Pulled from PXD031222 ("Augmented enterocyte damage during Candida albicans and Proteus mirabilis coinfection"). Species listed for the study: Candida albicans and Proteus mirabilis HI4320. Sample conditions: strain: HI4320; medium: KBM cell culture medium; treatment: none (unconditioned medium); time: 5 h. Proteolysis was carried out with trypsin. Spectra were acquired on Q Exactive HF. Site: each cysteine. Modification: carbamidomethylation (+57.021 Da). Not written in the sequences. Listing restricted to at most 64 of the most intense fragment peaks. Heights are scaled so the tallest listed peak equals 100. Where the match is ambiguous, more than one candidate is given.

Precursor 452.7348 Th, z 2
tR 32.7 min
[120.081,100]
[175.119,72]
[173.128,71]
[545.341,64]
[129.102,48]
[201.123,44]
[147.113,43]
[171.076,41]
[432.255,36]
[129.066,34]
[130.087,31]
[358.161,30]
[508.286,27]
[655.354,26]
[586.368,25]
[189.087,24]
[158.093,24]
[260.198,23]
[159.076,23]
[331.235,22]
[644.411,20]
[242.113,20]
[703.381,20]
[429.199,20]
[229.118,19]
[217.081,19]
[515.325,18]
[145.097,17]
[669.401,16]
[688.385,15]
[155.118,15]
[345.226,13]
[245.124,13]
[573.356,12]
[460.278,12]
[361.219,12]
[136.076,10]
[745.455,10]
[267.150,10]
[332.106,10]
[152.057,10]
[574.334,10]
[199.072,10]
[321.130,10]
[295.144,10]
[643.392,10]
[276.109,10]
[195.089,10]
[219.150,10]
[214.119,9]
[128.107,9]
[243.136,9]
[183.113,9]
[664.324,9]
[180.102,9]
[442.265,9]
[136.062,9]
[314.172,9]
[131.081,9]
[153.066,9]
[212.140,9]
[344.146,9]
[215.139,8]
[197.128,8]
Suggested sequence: TDDIEALK, probability 99%
PTMs: none
Molecular formula: C38H65N9O16
Matched intensity: 21%
Backbone bonds with an ion: 6 of 7
Protein: Elongation factor Ts (tsf, B4F2D2)
Protein positions: 107-114
Species: Proteus mirabilis
Observed mass: 903.455 Da
Fragment annotation: 129.102 y1-H2O+; 147.113 y1+; 130.087 y1-NH3+; 189.087 a2+; 260.198 y2+; 331.235 y3+; 217.081 b2+; 688.385 y6+; 573.356 y5+; 460.278 y4+; 332.106 b3+; 199.072 b2-H2O+; 442.265 y4-H2O+